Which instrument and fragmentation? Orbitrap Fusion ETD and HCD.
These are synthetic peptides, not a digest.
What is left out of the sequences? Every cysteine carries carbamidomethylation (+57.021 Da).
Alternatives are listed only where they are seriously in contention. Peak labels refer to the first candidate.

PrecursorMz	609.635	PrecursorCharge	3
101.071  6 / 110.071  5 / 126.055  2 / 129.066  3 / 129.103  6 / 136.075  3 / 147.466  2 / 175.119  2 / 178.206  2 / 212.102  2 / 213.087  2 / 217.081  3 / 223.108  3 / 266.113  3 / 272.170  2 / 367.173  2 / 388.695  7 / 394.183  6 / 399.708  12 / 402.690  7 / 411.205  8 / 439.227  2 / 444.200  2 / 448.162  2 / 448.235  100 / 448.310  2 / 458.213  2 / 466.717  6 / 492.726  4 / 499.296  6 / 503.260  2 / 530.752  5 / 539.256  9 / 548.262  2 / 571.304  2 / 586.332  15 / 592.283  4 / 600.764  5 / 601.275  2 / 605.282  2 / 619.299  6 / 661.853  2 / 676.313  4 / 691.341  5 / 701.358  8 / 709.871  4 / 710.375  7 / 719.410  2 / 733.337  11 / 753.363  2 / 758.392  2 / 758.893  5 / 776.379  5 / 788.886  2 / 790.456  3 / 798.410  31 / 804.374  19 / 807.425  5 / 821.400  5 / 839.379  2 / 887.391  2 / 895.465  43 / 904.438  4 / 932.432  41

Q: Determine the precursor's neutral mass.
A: Result 1825.883 Da; calc: (m/z − 1.00728) × 3.

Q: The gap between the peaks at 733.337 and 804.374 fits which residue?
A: The two peaks differ by 71.037; this matches alanine (A), residue mass 71.037.

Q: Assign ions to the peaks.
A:
- y1+, 175.119
- y5+, 499.296
- y6+, 586.332
- y7+, 701.358
- y8+, 798.410
- y8++, 399.708
- y9+, 895.465
- y9++, 448.235
- b2+, 129.066
- b5+, 394.183
- b7+, 548.262
- b8+, 619.299
- b9+, 676.313
- b10+, 733.337
- b10++, 367.173
- b11+, 804.374
- b11++, 402.690
- b12+, 932.432
- b12++, 466.717
- y9-H2O++, 439.227
- y10-H2O++, 503.260
- a2+, 101.071
- a11+, 776.379
- a12+, 904.438
- int. PD, 213.087
- int. PGAGGA, 411.205
- H immonium, 110.071

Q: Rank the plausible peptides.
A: AGAGHPGAGGAQPPDSPAGVR (99%)

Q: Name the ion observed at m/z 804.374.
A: At m/z 804.374: b11+, corresponding to the first 11 residues (AGAGHPGAGGA), charge 1+.

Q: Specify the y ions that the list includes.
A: y1, y5, y6, y7, y8 and y9.

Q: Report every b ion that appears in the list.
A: b2, b5, b7, b8, b9, b10, b11 and b12.

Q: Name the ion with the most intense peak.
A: Ion: y9++. m/z: 448.235. Corresponds to the last 9 residues (PPDSPAGVR), charge 2+.